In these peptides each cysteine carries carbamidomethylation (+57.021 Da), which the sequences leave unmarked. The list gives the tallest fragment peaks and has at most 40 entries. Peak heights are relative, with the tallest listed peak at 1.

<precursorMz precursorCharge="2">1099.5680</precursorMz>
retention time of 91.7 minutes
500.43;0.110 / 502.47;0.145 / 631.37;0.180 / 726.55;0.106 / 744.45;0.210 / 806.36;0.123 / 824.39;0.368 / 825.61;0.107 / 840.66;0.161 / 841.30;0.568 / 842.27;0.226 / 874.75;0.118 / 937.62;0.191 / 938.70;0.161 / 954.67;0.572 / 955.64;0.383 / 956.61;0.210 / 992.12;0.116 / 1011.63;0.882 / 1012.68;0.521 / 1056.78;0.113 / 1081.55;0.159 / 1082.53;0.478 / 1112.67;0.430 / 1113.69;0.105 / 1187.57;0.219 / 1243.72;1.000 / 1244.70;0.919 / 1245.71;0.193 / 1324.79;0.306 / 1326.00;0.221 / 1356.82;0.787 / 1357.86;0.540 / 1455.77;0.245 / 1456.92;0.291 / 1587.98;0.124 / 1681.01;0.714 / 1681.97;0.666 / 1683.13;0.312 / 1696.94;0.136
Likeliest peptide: EEGMAPQVIMTGPILEGLNAK
Match confidence: 99%
Molecular formula: C95H160N24O31S2
Theoretical neutral mass: 2197.1123 Da
Precursor error: +4.2 ppm
Intensity explained: 67%
Cleavages seen: 10 of 20
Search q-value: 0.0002
Organism: Myxococcus xanthus
Precursor neutral mass: 2197.121 Da
Interpreted peaks: 502.47 y5, 631.37 y6, 726.55 y7-H2O, 744.45 y7, 824.39 b8-H2O, 841.30 y16^2+, 937.62 y9-NH3 or b9-H2O, 954.67 y9, 955.64 y9 iso1, 1011.63 y10, 1012.68 y10 iso1, 1112.67 y11, 1113.69 y11 iso1, 1187.57 b11, 1243.72 y12, 1356.82 y13, 1357.86 y13 iso1, 1455.77 y14, 1681.01 y16, 1681.97 y16 iso1, 1696.94 b16

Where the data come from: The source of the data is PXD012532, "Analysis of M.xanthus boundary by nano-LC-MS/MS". The analysed material came from Myxococcus xanthus DK 1622. Experimental condition: strain: DK1622; material: colony cells from interaction zone; medium: CTT agar (1.5%); pairing: wild type with wild type (non-boundary); genotype: wild type. Protein cleavage by trypsin. Instrument used: LTQ Orbitrap Velos. Fragmentation used: CID. Expect fragment mass errors of up to 0.5 m/z.